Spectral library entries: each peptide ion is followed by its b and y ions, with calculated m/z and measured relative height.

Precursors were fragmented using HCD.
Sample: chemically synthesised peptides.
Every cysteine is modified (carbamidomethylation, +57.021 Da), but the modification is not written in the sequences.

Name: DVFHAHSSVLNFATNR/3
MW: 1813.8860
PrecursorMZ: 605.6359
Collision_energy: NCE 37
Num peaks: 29
175.119 47 y1
215.103 18 b2
289.162 9 y2
304.661 1 y5^2
354.167 27 b6^2
390.210 41 y3
397.683 24 b7^2
441.199 33 b8^2
461.247 71 y4
490.733 9 b9^2
499.230 17 b4
547.275 7 b10^2
570.267 27 b5
604.296 3 b11^2
608.315 64 y5
623.320 2 y11^2
707.326 18 b6
722.358 100 y6
794.358 8 b7
800.903 2 y14^2
835.442 46 y7
881.390 11 b8
934.510 8 y8
980.458 10 b9
1021.543 7 y9
1093.542 4 b10
1108.575 8 y10
1207.585 2 b11
1245.633 4 y11

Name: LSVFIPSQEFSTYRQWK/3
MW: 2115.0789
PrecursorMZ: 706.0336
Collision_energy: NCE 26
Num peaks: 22
147.113 1 y1
201.123 6 b2
300.192 3 b3
333.192 1 y2
447.260 7 b4
560.344 2 b5
617.352 1 y4
622.807 1 y9^2
686.836 1 y10^2
730.352 3 y11^2
778.878 100 y12^2
780.415 1 y5
835.420 20 y13^2
881.463 1 y6
908.954 32 y14^2
958.489 13 y15^2
968.495 1 y7
1002.005 9 y16^2
1115.563 1 y8
1244.606 1 y9
1459.696 1 y11
1556.749 2 y12

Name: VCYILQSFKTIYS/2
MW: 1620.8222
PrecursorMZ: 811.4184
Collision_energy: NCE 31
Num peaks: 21
106.050 1 y1
260.106 100 b2
269.113 67 y2
423.170 75 b3
536.254 28 b4
570.299 1 b9^2
611.340 16 y5
620.823 11 b10^2
649.338 10 b5
758.408 9 y6
777.396 7 b6
845.440 17 y7
864.428 5 b7
973.499 13 y8
1011.497 4 b8
1086.583 22 y9
1139.592 3 b9
1199.667 8 y10
1240.639 24 b10
1353.724 12 b11
1362.730 9 y11

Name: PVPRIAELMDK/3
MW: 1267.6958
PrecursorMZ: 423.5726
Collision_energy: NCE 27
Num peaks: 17
147.113 7 y1
197.128 9 b2
225.645 1 b4^2
262.140 6 y2
282.187 1 b5^2
382.227 1 b7^2
393.180 2 y3
438.769 1 b8^2
506.264 2 y4
536.795 100 y9^2
561.802 1 b10^2
586.329 12 y10^2
635.307 1 y5
706.344 1 y6
763.446 1 b7
819.428 1 y7
876.530 1 b8

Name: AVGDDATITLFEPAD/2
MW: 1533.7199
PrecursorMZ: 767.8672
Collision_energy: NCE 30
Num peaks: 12
134.045 3 y1
171.113 3 b2
205.082 13 y2
302.135 100 y3
343.161 2 b4
431.177 6 y4
458.188 2 b5
529.225 2 b6
630.273 4 b7
743.357 3 b8
844.405 2 b9
957.489 2 b10

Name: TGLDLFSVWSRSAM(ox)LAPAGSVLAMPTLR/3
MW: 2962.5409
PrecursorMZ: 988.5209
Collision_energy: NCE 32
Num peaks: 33
159.076 6 b2
175.119 22 y1
272.160 6 b3
288.203 2 y2
387.187 24 b4
486.303 24 y4
500.271 10 b5
606.842 19 y12^2
617.344 16 y5
642.361 2 y13^2
647.340 10 b6
675.346 2 b12^2
688.381 26 y6
710.865 5 b13^2
734.372 4 b7
784.382 16 b14^2
801.465 29 y7
833.440 5 b8
840.924 3 b15^2
876.443 6 b16^2
900.534 7 y8
960.488 3 b18^2
987.566 8 y9
1019.520 4 b9
1044.587 17 y10
1066.061 5 y20^2
1106.552 7 b10
1115.624 11 y11
1159.111 6 y22^2
1212.677 100 y12
1283.714 5 y13
1420.722 5 b13
1751.879 5 b16